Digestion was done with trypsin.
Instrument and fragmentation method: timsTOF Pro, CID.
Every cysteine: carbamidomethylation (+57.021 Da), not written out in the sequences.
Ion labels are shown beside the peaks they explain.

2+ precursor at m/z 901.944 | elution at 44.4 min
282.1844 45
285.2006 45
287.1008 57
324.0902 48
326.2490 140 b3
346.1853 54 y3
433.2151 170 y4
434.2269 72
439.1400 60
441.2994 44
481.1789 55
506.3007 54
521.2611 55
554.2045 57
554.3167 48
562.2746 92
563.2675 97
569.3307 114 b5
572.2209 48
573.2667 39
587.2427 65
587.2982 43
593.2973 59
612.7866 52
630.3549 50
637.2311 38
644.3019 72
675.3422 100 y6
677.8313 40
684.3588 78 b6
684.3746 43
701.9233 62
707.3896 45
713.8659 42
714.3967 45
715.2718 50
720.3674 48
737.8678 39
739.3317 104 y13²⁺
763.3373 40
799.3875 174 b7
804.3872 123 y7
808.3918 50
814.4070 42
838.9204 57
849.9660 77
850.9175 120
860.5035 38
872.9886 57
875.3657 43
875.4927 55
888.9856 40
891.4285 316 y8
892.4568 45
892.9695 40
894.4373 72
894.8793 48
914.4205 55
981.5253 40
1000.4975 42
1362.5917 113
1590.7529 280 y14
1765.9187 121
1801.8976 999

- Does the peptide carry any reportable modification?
  Nope.

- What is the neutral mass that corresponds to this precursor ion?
  1801.873 Da, i.e. (m/z − 1.00728) × 2.

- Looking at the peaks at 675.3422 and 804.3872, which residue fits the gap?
  With a residue mass of 129.0426, glutamate (E) matches the gap of 129.0450.

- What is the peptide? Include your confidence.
  VLLNEDDISELESGNR
Match confidence: 99%

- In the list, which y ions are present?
  y3, y4, y6, y7, y8, y13 and y14.